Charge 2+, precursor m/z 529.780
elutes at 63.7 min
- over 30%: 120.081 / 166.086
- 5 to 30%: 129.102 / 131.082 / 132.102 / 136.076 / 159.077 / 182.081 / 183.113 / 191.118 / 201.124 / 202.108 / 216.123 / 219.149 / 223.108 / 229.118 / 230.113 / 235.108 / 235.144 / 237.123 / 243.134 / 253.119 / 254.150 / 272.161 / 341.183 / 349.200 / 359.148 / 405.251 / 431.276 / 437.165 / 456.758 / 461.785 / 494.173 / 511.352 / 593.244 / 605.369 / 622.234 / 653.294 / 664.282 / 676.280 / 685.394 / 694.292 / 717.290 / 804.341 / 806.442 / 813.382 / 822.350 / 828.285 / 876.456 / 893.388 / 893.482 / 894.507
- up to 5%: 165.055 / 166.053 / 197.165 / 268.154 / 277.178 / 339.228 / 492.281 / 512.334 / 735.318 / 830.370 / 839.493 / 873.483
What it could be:
- KYLSLSNSF [0.99]
Molecular formula: C49H75N11O15
Intensity explained: 38%
Backbone bonds with an ion: 5 of 8
Protein match: Toll-like receptor 3 (TLR3, O15455)
Protein positions: 382-390
Protein's organism: Homo sapiens
Order not shown by the fragments: K1-L3, S6-N7
Peak annotations:
ion	m/z
y1	166.086
y2	253.119
b3	405.251
b4	492.281
b5	605.369
b7	806.442
b8	893.482
y2-H2O	235.108
y4-NH3	437.165
b8-NH3	876.456
imm. F	120.081
imm. Y	136.076

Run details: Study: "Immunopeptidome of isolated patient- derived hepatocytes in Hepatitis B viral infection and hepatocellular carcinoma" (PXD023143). The analysed material came from Homo sapiens. Prep note: protease digestion skipped. Fragmentation: HCD; instrument: Orbitrap Fusion Lumos.